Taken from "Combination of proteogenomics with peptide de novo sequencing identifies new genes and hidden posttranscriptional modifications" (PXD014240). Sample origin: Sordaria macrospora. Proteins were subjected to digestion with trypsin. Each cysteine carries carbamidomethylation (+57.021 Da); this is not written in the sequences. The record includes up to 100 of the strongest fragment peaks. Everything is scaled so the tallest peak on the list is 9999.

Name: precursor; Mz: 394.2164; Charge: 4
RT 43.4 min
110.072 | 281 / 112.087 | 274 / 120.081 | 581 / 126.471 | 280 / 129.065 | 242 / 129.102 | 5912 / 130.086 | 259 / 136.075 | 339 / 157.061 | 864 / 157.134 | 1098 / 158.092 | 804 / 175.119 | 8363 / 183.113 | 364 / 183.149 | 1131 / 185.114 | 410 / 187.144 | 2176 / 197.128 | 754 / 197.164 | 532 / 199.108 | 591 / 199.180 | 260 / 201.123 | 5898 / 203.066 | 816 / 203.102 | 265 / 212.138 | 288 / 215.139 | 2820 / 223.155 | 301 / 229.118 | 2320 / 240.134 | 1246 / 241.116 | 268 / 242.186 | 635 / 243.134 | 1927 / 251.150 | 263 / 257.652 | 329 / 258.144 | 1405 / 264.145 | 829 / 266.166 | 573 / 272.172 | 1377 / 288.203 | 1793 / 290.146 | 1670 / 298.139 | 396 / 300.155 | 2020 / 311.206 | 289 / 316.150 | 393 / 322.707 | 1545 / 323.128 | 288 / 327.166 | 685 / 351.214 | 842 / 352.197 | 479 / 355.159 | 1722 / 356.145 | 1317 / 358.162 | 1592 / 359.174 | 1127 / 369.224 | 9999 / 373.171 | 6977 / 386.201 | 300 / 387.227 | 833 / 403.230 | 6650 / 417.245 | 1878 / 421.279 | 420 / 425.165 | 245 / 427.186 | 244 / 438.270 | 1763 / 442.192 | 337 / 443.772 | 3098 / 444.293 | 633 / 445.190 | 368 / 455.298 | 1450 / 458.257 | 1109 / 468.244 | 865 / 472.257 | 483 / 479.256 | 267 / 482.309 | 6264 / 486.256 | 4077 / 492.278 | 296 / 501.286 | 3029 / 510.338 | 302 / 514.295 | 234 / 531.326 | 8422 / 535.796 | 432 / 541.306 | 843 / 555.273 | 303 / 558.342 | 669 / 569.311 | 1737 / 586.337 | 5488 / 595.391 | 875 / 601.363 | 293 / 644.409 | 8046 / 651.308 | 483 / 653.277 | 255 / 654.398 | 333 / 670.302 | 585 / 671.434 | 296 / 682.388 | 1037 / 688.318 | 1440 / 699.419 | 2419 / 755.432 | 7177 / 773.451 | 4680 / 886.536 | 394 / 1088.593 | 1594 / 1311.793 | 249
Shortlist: {"KEDLSDLEIKLDR": 0.99}
Mods: none
Elemental formula: C67H116N18O25
Explained intensity: 55%
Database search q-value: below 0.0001
Precursor neutral mass: 1572.836 Da
What each peak is: imm R-NH3 (112.087), y(1)-NH3 (158.092), y(1) (175.119), internal-LS-H2O (183.113), internal-LS (201.123), internal-SD (203.066), internal-LE-CO (215.139), internal-DL (229.118), b(2)-H2O (240.134), b(2)-NH3 (241.116), internal-IK (242.186), internal-LE (243.134), y(4)-NH3++ (257.652), b(2) (258.144), y(4)++ (266.166), y(2) (290.146), internal-DLS-H2O (298.139), internal-DLS (316.150), y(5)++ (322.707), b(3)-H2O (355.159), b(3)-NH3 (356.145), internal-EDL (358.162), b(3) (373.171), y(3)-NH3 (386.201), y(6)++ (387.227), y(3) (403.230), y(7)++ (443.772), internal-EDLS (445.190), b(4)-H2O (468.244), b(4) (486.256), y(8)-H2O++ (492.278), y(8)++ (501.286), y(4)-NH3 (514.295), y(4) (531.326), y(9)-H2O++ (535.796), b(5)-H2O (555.273), y(5) (644.409), b(6)-H2O (670.302), b(6) (688.318), y(6) (773.451), y(7) (886.536), y(9) (1088.593)
Likely interfering peptide: KVLNMLLPPR (3+), giving y(2) (272.172), y(3) (369.224), b(4) (455.298), y(4) (482.309), b(5) (586.337), y(5) (595.391), b(6) (699.419)